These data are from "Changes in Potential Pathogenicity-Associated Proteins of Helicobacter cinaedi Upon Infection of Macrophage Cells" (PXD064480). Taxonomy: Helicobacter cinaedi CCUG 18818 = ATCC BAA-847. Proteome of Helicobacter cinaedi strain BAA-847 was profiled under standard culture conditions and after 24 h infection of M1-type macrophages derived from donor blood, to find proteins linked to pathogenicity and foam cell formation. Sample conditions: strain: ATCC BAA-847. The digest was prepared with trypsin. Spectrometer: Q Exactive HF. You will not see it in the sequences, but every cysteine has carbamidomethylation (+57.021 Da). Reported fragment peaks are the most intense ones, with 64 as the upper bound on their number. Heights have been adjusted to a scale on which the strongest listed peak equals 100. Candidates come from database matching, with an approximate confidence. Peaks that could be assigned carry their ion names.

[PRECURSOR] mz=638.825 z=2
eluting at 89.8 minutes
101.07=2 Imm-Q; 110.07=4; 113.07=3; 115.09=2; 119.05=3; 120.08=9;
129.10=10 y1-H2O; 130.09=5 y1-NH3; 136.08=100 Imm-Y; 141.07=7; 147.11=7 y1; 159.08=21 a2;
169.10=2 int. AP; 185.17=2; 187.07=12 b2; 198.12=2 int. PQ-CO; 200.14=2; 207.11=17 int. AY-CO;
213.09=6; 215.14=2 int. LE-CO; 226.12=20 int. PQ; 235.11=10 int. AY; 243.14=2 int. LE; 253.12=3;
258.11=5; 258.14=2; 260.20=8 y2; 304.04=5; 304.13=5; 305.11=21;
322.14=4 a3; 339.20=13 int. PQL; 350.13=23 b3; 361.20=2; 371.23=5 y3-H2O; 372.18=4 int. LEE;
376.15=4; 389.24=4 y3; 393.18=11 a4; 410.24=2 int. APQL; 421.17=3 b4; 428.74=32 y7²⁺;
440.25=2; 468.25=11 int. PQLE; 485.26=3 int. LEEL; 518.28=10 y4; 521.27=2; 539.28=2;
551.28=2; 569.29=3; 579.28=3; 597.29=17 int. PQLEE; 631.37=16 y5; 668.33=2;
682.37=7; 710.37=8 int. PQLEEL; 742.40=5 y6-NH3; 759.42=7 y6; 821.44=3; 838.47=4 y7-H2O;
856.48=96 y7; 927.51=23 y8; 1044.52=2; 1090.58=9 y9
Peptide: N[Deamidated]AYAPQLEELK (prob. 0.99)
Modified residues: deamidation on N1 | Chemical formula: C57H89N13O20 | Calculated monoisotopic mass: 1275.6347 Da | Share of listed intensity explained: 83% | Cleavages seen: 9 of 10 | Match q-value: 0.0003 | Source protein: Zinc ribbon domain protein (HCBAA847_0271, A0AAI8ML17) | Location: 126-136 | Residues the ladder does not order: N1-A2